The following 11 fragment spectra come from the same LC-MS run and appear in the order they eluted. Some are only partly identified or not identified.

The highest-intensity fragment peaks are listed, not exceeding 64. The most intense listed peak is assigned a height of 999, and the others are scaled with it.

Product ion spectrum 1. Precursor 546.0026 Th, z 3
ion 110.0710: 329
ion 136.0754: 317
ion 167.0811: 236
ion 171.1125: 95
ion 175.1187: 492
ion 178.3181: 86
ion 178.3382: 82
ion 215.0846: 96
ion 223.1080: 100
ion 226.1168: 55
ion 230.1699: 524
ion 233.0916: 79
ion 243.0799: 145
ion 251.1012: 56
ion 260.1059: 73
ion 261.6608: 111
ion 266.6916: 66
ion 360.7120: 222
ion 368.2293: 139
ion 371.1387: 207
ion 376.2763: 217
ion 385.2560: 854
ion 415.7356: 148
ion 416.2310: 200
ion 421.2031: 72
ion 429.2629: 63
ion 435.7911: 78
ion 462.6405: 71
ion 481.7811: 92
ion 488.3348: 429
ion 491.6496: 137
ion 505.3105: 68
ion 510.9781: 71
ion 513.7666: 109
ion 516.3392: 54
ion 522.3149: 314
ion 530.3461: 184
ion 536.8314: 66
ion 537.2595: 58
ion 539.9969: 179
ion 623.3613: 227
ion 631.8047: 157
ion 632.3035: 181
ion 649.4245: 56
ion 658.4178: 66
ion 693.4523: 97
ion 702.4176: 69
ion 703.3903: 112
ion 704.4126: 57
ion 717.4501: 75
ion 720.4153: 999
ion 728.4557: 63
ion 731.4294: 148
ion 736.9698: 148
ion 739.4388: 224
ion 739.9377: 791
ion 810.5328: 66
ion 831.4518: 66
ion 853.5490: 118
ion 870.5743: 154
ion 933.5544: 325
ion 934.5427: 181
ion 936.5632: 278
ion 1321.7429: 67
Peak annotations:
* 175.12 = y1 +R
* 870.57 = y6
* 435.79 = y6^2
* 693.45 = y9^2 +ASK[TMT6plex]
* 462.64 = y9^3
* 736.97 = y10^2 +S
* 491.65 = y10^3
* 251.10 = b2 +YS
* 853.55 = y6-NH3
* 649.42 = y8-NH3^2
* 728.46 = y10-NH3^2
* 233.09 = b2-H2O
* 658.42 = b8-H2O^2
* 223.11 = a2
* 540.00 = prec-H2O^3
* 136.08 = immonium Y
* 230.17 = intact tag
Putative peptide: YSASK[TMT6plex]PLK[TMT6plex]GAR
Certainty: 0.65
Not ruled out: none of these (prob. 0.35)

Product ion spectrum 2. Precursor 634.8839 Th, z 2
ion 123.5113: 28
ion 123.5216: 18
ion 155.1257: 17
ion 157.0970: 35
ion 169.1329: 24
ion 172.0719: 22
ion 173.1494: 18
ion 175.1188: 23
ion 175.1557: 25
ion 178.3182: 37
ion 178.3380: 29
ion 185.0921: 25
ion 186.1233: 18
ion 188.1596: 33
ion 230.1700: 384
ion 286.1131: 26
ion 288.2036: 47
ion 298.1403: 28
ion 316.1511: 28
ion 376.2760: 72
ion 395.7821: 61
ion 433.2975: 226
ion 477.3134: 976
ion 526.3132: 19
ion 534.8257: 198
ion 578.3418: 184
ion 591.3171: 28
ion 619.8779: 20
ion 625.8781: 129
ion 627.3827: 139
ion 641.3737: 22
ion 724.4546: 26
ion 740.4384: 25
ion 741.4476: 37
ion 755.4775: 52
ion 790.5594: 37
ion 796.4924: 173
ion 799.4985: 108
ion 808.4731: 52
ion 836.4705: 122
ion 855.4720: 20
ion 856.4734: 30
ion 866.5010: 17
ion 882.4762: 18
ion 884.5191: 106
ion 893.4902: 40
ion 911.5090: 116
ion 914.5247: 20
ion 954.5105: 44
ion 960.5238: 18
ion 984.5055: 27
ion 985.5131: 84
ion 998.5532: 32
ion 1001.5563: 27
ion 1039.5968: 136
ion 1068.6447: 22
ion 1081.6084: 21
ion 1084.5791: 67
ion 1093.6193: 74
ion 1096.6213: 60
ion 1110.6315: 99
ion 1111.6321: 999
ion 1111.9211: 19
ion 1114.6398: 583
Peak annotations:
* 376.28 = y1 +K[TMT6plex]
* 433.30 = y2 +G
* 790.56 = y3 +K[TMT6plex]
* 477.31 = y4^2 +Y
* 1068.64 = y5 +D
* 534.83 = y5^2
* 578.34 = y6^2 +S
* 316.15 = b3 +LSD
* 836.47 = b5 +YK[TMT6plex]
* 893.49 = b6 +G
* 526.31 = y5-NH3^2
* 298.14 = b3-H2O
* 808.47 = a5
* 625.88 = prec-H2O^2
* 230.17 = intact tag
Putative peptide: LSDYK[TMT6plex]GK[TMT6plex]
Certainty: 0.99
Not ruled out: none in contention

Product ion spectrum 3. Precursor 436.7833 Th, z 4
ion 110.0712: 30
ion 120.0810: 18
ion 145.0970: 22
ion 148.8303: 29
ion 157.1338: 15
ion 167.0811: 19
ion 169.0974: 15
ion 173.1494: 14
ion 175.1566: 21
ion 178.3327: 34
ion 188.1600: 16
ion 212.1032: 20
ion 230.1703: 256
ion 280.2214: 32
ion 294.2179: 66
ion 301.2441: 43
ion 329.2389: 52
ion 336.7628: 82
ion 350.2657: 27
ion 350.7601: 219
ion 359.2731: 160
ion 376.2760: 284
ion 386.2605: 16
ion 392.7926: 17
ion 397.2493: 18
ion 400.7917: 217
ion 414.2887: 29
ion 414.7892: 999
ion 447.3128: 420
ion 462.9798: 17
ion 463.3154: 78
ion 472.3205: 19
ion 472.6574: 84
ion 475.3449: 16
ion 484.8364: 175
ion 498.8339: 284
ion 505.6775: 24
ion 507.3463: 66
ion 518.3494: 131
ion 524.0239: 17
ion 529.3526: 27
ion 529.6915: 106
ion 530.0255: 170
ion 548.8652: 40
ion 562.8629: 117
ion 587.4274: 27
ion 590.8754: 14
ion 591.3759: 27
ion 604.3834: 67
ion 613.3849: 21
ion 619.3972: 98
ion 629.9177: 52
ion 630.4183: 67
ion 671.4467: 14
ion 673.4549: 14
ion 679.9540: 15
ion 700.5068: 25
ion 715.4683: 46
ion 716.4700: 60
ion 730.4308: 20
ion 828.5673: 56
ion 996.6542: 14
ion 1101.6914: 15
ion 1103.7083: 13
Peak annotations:
* 376.28 = y1 +K[TMT6plex]
* 447.31 = y2 +A
* 518.35 = y3 +A
* 619.40 = y4 +T
* 587.43 = b1 +[TMT6plex]-K[TMT6plex]
* 294.22 = b1^2
* 700.51 = b2 +L
* 350.76 = b2^2
* 828.57 = b3 +Q
* 414.79 = b3^2
* 463.32 = b4^2 +P
* 996.65 = b5 +A
* 498.83 = b5^2
* 562.86 = b6^2 +Q
* 613.38 = b7^2 +T
* 730.43 = y5-NH3
* 604.38 = b7-H2O^2
* 169.10 = int PA
* 230.17 = intact tag
Putative peptide: [TMT6plex]-K[TMT6plex]LQPAQTAAK[TMT6plex] via the M+1 peak
Certainty: 0.99
Not ruled out: none in contention

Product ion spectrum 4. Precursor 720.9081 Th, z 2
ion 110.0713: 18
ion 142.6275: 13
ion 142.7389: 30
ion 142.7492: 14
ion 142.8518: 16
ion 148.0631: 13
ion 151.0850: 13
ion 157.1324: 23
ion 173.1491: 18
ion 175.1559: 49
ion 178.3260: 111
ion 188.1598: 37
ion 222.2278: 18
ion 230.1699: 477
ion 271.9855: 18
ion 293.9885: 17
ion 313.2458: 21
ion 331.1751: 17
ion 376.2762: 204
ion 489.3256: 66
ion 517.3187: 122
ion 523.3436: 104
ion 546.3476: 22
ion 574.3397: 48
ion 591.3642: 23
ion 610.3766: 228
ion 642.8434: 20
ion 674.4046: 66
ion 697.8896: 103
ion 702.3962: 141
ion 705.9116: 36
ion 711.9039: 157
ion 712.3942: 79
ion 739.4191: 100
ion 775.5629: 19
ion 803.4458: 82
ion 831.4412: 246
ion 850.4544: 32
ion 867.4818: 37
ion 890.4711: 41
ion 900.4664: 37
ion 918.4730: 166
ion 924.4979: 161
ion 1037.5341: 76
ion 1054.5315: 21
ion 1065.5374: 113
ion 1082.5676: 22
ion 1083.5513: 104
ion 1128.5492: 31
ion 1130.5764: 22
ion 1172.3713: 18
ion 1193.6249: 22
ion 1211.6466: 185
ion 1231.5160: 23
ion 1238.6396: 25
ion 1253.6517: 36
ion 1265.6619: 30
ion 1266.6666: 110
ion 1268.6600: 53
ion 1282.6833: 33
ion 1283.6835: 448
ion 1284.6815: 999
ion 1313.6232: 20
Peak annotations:
* 376.28 = y1 +K[TMT6plex]
* 523.34 = y2 +F
* 610.38 = y3 +S
* 739.42 = y4 +E
* 867.48 = y5 +Q
* 924.50 = y6 +G
* 517.32 = b2 +[TMT6plex]-SK[Lactyl]
* 574.34 = b3 +G
* 702.40 = b4 +Q
* 831.44 = b5 +E
* 918.47 = b6 +S
* 1065.54 = b7 +F
* 850.45 = y5-NH3
* 900.47 = b6-H2O
* 489.33 = a2
* 546.35 = a3
* 674.40 = a4
* 803.45 = a5
* 711.90 = prec-H2O^2
* 712.39 = prec-NH3^2
* 230.17 = intact tag
Putative peptide: [TMT6plex]-SK[Lactyl]GQESFK[TMT6plex]
Certainty: 0.75
Not ruled out: none of these (prob. 0.25)

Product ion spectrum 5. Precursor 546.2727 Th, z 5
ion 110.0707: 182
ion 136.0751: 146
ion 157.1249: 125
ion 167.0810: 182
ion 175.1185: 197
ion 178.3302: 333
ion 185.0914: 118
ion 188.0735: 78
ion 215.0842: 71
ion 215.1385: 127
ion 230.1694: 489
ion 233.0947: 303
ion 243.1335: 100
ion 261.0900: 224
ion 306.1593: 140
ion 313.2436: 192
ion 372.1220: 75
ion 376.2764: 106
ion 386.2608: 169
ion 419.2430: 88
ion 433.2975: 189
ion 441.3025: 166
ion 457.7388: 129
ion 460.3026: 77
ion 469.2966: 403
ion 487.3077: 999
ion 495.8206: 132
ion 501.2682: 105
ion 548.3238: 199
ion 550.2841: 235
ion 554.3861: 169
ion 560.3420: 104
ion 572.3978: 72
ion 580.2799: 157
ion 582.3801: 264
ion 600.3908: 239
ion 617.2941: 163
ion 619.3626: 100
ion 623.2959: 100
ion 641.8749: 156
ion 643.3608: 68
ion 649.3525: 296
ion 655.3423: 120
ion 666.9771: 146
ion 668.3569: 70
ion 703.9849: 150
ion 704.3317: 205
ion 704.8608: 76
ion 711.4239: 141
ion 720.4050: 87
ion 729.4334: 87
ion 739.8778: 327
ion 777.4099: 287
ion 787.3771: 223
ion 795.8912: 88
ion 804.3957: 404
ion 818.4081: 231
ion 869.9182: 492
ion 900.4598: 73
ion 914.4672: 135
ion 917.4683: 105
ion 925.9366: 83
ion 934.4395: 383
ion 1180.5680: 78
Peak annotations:
* 175.12 = y1 +R
* 306.16 = y2 +M
* 419.24 = y3 +L
* 550.28 = y4 +M
* 649.35 = y5 +V
* 777.41 = y6 +Q
* 914.47 = y7 +H
* 457.74 = y7^2
* 1180.57 = y9 +HE
* 739.88 = y12^2 +AAR
* 804.40 = y13^2 +E
* 869.92 = y14^2 +M
* 580.28 = y14^3
* 934.44 = y15^2 +E
* 623.30 = y15^3
* 666.98 = y16^3 +M
* 487.31 = b2 +EK[TMT6plex]
* 600.39 = b3 +L
* 729.43 = b4 +E
* 795.89 = y13-NH3^2
* 469.30 = b2-H2O
* 582.38 = b3-H2O
* 711.42 = b4-H2O
* 572.40 = a3
* 215.14 = int LE-CO
* 233.09 = int EM-CO
* 243.13 = int LE
* 261.09 = int EM
* 110.07 = immonium H
* 230.17 = intact tag
Putative peptide: EK[TMT6plex]LEMEMEAARHEHQVMLMR
Certainty: 0.99
Not ruled out: none in contention

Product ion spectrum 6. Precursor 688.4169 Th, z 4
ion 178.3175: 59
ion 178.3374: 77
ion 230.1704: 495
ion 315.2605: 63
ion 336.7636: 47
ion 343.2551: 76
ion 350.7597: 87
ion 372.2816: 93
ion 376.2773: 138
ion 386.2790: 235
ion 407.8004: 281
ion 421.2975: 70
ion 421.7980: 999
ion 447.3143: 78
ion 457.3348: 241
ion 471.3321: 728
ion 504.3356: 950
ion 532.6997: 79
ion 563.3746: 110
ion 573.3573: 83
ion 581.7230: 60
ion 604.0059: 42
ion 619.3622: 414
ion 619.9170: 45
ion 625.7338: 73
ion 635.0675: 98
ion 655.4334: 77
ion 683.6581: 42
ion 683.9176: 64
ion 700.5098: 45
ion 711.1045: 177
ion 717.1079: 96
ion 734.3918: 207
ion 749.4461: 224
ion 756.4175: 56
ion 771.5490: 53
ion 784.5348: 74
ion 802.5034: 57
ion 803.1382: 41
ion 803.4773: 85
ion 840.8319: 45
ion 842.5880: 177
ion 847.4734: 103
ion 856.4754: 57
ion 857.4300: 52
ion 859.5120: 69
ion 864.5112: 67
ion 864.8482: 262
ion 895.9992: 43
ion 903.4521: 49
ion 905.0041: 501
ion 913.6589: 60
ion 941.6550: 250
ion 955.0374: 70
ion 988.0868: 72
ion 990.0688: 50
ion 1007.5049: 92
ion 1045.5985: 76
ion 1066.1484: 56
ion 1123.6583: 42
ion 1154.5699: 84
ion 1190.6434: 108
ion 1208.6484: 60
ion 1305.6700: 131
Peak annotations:
* 376.28 = y1 +K[TMT6plex]
* 447.31 = y2 +A
* 504.34 = y3 +G
* 619.36 = y4 +N[Deamidated]
* 734.39 = y5 +D
* 847.47 = y6 +L
* 1007.50 = y7 +C[Carbamidomethyl]
* 1154.57 = y8 +F
* 756.42 = y9^2 +K[TMT6plex]
* 856.48 = y11^2 +SI
* 905.00 = y12^2 +P
* 803.14 = y16^3
* 343.26 = b1 +[TMT6plex]-I
* 700.51 = b2 +K[TMT6plex]
* 350.76 = b2^2
* 771.55 = b3 +A
* 386.28 = b3^2
* 842.59 = b4 +A
* 421.80 = b4^2
* 941.66 = b5 +V
* 471.33 = b5^2
* 563.37 = b7^2 +PS
* 619.92 = b8^2 +I
* 532.70 = b9^3 +K[TMT6plex]
* 581.72 = b10^3 +F
* 635.07 = b11^3 +C[Carbamidomethyl]
* 1066.15 = b13^2 +LD
* 711.10 = b13^3
* 1123.66 = b14^2 +N[Deamidated]
* 749.45 = b14^3
* 896.00 = y12-H2O^2
* 315.26 = a1
* 913.66 = a5
* 683.92 = prec-NH3^4
* 655.43 = int PSIK[TMT6plex]
* 802.50 = int PSIK[TMT6plex]F
* 230.17 = intact tag
* 803.48 = y16^3 M+1
Putative peptide: [TMT6plex]-IK[TMT6plex]AAVPSIK[TMT6plex]FC[Carbamidomethyl]LDN[Deamidated]GAK[TMT6plex] via the M+1 peak
Certainty: 0.90
Not ruled out: none in contention

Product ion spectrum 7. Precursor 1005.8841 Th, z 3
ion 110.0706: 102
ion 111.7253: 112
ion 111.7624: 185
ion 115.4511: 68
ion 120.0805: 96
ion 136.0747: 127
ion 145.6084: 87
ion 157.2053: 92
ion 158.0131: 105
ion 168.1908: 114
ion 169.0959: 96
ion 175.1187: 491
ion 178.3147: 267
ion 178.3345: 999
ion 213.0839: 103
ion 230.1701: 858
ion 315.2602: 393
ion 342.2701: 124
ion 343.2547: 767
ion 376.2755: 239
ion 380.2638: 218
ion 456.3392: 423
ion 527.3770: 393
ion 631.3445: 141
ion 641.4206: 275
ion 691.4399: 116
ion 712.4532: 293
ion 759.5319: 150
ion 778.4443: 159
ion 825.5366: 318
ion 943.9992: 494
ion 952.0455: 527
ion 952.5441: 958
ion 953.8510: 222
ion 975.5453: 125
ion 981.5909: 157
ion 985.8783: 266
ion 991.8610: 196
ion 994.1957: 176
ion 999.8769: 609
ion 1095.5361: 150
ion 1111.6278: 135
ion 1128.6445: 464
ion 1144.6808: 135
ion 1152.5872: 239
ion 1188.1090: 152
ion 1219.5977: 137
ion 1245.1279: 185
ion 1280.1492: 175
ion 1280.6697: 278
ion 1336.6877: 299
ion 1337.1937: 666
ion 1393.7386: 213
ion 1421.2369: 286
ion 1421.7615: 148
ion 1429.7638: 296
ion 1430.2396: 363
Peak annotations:
* 175.12 = y1 +R
* 380.26 = y4^2 +K[TMT6plex]AR
* 944.00 = y14^2
* 1095.54 = y17^2 +SSE
* 1280.15 = y21^2
* 1336.69 = y22^2 +I
* 343.25 = b1 +[TMT6plex]-I
* 456.34 = b2 +I
* 527.38 = b3 +A
* 641.42 = b4 +N
* 712.45 = b5 +A
* 825.54 = b6 +L
* 1128.64 = b9 +SSE
* 981.59 = b8-H2O
* 1111.63 = b9-NH3
* 315.26 = a1
* 999.88 = prec-NH3^3
* 230.17 = intact tag
* 1337.19 = y22^2 M+1
Putative peptide: [TMT6plex]-IIANALSSEPAC[Carbamidomethyl]LAEIEEDK[TMT6plex]ARR via the M+1 peak
Certainty: 0.90
Not ruled out: none in contention

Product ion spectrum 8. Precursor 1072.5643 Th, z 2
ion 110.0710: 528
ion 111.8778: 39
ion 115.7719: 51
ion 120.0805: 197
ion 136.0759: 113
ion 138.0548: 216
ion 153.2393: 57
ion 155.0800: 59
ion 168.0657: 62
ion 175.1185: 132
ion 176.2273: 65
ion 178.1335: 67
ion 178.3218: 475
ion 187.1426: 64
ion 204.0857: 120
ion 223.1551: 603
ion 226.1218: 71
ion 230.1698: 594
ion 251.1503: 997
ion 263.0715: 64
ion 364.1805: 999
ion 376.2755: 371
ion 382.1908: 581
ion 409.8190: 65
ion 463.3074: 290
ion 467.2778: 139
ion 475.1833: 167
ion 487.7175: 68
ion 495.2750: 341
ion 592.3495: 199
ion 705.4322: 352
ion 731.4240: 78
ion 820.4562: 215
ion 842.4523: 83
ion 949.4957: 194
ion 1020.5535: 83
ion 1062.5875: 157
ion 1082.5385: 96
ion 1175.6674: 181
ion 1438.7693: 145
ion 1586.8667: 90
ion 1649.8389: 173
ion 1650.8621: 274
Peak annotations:
* 376.28 = y1 +K[TMT6plex]
* 463.31 = y2 +S
* 592.35 = y3 +E
* 705.43 = y4 +I
* 820.46 = y5 +D
* 949.50 = y6 +E
* 1062.59 = y7 +L
* 1175.67 = y8 +L
* 1649.84 = y12
* 251.15 = b2 +HL
* 382.19 = b3 +M
* 495.28 = b4 +L
* 1082.54 = b9
* 364.18 = b3-H2O
* 223.16 = a2
* 467.28 = a4
* 475.18 = int PDFD
* 110.07 = immonium H
* 120.08 = immonium F
* 230.17 = intact tag
Putative peptide: HLMLPDFDLLEDIESK[TMT6plex]
Certainty: 0.99
Not ruled out: none in contention

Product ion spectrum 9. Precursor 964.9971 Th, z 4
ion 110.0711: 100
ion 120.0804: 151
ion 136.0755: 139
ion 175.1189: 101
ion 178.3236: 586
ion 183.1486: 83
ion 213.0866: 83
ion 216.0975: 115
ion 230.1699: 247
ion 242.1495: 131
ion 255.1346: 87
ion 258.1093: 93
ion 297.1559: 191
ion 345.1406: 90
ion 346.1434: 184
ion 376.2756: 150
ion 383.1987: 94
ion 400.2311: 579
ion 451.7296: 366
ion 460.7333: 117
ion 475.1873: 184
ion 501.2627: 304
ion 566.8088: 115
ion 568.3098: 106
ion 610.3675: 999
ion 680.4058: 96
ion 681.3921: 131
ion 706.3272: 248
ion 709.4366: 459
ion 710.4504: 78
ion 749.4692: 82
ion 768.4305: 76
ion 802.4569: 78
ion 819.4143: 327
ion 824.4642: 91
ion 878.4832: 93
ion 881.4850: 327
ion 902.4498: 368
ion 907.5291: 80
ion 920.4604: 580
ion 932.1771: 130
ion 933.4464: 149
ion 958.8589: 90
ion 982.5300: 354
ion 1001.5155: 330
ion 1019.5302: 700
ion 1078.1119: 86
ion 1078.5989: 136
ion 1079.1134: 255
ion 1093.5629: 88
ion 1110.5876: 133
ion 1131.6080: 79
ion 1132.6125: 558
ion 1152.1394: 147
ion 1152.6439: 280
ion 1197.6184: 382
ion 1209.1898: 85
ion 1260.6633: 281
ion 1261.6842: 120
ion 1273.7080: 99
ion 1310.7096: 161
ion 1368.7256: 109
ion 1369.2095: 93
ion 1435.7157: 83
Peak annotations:
* 175.12 = y1 +R
* 400.23 = y4 +PAG
* 610.37 = y6 +PL
* 709.44 = y7 +V
* 824.46 = y8 +D
* 881.49 = y9 +G
* 982.53 = y10 +T
* 1110.59 = y11 +Q
* 1197.62 = y12 +S
* 1310.71 = y13 +L
* 706.33 = b4
* 819.41 = b5 +L
* 920.46 = b6 +T
* 1019.53 = b7 +V
* 1132.61 = b8 +I
* 1260.66 = b9 +Q
* 1093.56 = y11-NH3
* 902.45 = b6-H2O
* 1001.52 = b7-H2O
* 216.10 = int SQ
* 242.15 = int IQ
* 258.11 = int QE
* 297.16 = int PAQ
* 345.14 = int SQE
* 568.31 = int PAQTGL
* 230.17 = intact tag
Putative peptide: [TMT6plex]-SMEELTVIQC[Carbamidomethyl]TSQELPAQTGLLSQTGDVPLPAGR via the M+1 peak
Certainty: 0.90
Not ruled out: none in contention

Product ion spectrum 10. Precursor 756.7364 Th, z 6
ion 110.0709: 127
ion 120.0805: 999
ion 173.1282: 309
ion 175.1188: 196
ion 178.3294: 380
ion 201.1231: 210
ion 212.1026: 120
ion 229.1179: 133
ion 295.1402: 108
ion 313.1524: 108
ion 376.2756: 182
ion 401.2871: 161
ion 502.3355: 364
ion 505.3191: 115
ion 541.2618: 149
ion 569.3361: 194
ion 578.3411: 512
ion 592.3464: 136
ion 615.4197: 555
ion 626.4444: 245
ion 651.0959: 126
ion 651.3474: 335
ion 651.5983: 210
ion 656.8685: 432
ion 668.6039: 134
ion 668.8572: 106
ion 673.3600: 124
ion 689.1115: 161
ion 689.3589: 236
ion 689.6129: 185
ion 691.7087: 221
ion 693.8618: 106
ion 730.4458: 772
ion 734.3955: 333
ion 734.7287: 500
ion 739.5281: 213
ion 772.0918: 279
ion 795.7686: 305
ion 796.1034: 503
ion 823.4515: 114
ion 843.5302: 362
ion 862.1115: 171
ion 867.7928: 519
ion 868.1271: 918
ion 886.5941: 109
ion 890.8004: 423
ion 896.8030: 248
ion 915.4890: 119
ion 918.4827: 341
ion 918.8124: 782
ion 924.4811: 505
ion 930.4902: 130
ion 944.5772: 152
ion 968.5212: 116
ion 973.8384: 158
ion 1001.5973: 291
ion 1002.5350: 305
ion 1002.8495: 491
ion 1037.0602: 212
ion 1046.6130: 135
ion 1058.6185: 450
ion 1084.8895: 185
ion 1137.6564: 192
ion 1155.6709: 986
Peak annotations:
* 175.12 = y1 +R
* 401.29 = y3 +LI
* 502.34 = y4 +T
* 615.42 = y5 +L
* 730.45 = y6 +D
* 843.53 = y7 +L
* 944.58 = y8 +T
* 1001.60 = y9 +G
* 1058.62 = y10 +G
* 1155.67 = y11 +P
* 578.34 = y11^2
* 626.44 = b4
* 739.53 = b5 +L
* 886.59 = b6 +F
* 592.35 = b8^2 +C[Carbamidomethyl]H
* 656.87 = b9^2 +E
* 968.52 = b14^2
* 1037.06 = b15^2 +H
* 691.71 = b15^3
* 734.40 = b16^3 +Q
* 772.09 = b17^3 +L
* 795.77 = b18^3 +A
* 867.79 = b20^3 +TD
* 896.80 = b21^3 +S
* 930.49 = b22^3 +T
* 1137.66 = y11-H2O
* 569.34 = y11-H2O^2
* 915.49 = y17-NH3^2
* 173.13 = int SL-CO
* 201.12 = int SL
* 212.10 = int PGG
* 229.12 = int LD
* 313.15 = int PGGT
* 541.26 = int PGGTLD
* 110.07 = immonium H
* 120.08 = immonium F
* 734.73 = b16^3 M+1
* 796.10 = b18^3 M+1
* 868.13 = b20^3 M+1
Putative peptide: [TMT6plex]-VLLALFC[Carbamidomethyl]HEPC[Carbamidomethyl]RPLHQLATDSTFSLDQPGGTLDLTLIR via the M+1 peak
Certainty: 0.98
Not ruled out: none in contention

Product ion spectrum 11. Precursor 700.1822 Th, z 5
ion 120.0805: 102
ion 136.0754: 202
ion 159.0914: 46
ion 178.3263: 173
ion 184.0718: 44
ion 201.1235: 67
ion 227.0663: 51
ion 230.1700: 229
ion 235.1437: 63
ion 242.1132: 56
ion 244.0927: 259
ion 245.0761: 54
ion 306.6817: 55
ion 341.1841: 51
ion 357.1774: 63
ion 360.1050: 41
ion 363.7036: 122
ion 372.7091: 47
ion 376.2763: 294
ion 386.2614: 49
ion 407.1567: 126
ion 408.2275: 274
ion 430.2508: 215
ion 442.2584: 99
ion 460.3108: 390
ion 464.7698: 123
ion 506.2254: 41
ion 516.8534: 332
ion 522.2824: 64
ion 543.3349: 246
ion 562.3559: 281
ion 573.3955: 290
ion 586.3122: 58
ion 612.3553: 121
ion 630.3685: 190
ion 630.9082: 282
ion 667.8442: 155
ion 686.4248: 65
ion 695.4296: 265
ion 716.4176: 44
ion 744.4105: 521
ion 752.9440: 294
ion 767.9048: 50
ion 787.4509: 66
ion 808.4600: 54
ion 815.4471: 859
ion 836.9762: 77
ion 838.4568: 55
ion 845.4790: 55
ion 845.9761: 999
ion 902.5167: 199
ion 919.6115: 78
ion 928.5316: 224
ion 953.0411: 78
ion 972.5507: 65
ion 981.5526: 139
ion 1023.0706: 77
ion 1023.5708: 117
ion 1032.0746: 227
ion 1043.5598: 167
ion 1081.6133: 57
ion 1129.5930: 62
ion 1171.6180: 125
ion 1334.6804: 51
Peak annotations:
* 376.28 = y1 +K[TMT6plex]
* 562.36 = y2 +W
* 919.61 = y3 +K[TMT6plex]
* 460.31 = y3^2
* 516.85 = y4^2 +I
* 573.40 = y5^2 +L
* 630.91 = y6^2 +D
* 695.43 = y7^2 +E
* 752.94 = y8^2 +D
* 845.98 = y10^2 +GE
* 902.52 = y11^2 +I
* 953.04 = y12^2 +T
* 981.55 = y13^2 +G
* 1032.07 = y14^2 +T
* 1081.61 = y15^2 +V
* 430.25 = b2 +[TMT6plex]-AE
* 543.33 = b3 +I
* 630.37 = b4 +S
* 744.41 = b5 +N
* 815.45 = b6 +A
* 928.53 = b7 +I
* 1043.56 = b8 +D
* 1171.62 = b9 +Q
* 1334.68 = b10 +Y
* 686.42 = y7-H2O^2
* 808.46 = y9-H2O^2
* 836.98 = y10-H2O^2
* 972.55 = y13-H2O^2
* 1023.07 = y14-H2O^2
* 1023.57 = y14-NH3^2
* 612.36 = b4-H2O
* 716.42 = a5
* 787.45 = a6
* 201.12 = int IS
* 227.07 = int ED-H2O
* 244.09 = int DQ
* 245.08 = int ED
* 357.18 = int IDQ
* 360.11 = int DED
* 407.16 = int DQY
* 506.23 = int DQYV
* 136.08 = immonium Y
* 159.09 = immonium W
* 230.17 = intact tag
Putative peptide: [TMT6plex]-AEISNAIDQYVTGTIGEDEDLIK[TMT6plex]WK[TMT6plex] via the M+1 peak
Certainty: 0.99
Not ruled out: none in contention

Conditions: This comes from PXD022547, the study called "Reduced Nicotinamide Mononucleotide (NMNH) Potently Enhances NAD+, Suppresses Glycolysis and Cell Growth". In terms of species, the sample is from Homo sapiens. Conditions of this sample: material: cultured cells. The digestion used trypsin. Mass spectrometer: Orbitrap Fusion Lumos. Fragmentation method: HCD.